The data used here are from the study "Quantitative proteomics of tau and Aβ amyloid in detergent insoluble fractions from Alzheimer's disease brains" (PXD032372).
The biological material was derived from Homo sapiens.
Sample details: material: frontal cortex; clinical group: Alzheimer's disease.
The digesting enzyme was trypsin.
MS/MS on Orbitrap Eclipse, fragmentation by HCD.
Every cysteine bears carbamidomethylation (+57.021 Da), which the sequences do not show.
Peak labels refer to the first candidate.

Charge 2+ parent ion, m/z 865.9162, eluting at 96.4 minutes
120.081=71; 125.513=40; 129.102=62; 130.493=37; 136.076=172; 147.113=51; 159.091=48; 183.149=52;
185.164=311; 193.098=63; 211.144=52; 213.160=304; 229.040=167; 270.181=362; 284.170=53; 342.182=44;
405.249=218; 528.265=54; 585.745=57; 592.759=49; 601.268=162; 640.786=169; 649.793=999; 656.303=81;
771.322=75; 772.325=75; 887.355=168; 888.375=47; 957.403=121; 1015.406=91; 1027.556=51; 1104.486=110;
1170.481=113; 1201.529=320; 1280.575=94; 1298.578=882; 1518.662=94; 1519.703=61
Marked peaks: y(1) +K at 147.113; y(2) +H at 284.170; y(5) +EDQ at 656.303; y(6) +D at 771.322; y(7) +W at 957.403; y(8) +F at 1104.486; y(9) +P at 1201.529; y(9)++ at 601.268; y(10) +P at 1298.578; y(10)++ at 649.793; y(12) +GY at 1518.662; b(2) +LV at 213.160; b(3) +G at 270.181; y(1)-H2O at 129.102; y(9)-NH3++ at 592.759; y(10)-H2O at 1280.575; y(10)-H2O++ at 640.786; a(2) at 185.164; PPF internal at 342.182; PPFWDE internal at 772.325; Imm-F at 120.081; Imm-Y at 136.076; Imm-W at 159.091
Peptide candidates: {"LVGYPPFWDEDQHK": "99%"}
Molecular formula: C82H111N19O23; Precursor error: +4.5 ppm; Cleavages seen: 10 of 13; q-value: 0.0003; Observed mass: 1729.818 Da; Peptide ends: one end was not made by the enzyme; Order taken from the database: L1-V2, E10-Q12